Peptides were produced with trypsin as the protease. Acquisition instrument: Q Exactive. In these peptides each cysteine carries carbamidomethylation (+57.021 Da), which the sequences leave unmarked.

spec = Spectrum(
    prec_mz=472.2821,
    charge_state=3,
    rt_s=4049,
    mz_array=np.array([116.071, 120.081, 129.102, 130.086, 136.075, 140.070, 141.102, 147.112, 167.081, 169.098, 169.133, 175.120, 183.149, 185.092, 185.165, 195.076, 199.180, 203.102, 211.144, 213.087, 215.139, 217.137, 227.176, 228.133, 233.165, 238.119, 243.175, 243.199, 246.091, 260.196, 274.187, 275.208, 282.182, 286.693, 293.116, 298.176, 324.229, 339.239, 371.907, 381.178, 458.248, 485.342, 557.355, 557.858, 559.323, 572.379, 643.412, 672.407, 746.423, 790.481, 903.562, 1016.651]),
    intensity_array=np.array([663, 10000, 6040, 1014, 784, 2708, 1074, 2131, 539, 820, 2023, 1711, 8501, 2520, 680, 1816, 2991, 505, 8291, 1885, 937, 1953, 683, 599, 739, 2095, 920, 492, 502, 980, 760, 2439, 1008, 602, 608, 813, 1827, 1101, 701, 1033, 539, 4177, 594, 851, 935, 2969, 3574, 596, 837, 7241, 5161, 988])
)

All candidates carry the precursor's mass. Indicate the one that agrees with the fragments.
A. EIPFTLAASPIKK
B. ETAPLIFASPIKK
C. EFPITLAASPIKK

B fits best. The b and y ion matches total 7 for A, 11 for B and 7 for C.

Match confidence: 99%
Peak annotations: immonium F 120.081, internal PL-CO 183.149, internal PL 211.144, y7 790.481, y1-H2O 129.102, y8 903.562, y4 485.342, y6 643.412, internal LI-CO 199.180, y5 572.379, internal SP 185.092, y2 275.208, y1 147.112, b2-H2O 213.087, internal PLI 324.229, internal PIK 339.239, internal AP-CO 141.102, b4-H2O 381.178, y1-NH3 130.086, internal APL 282.182, y9 1016.651, y4 2+ 243.175, internal AP 169.098, internal SPI 298.176, y10 3+ 371.907, internal LI 227.176, y5 2+ 286.693, y10 2+ 557.355, internal SP-H2O 167.081, a2 203.102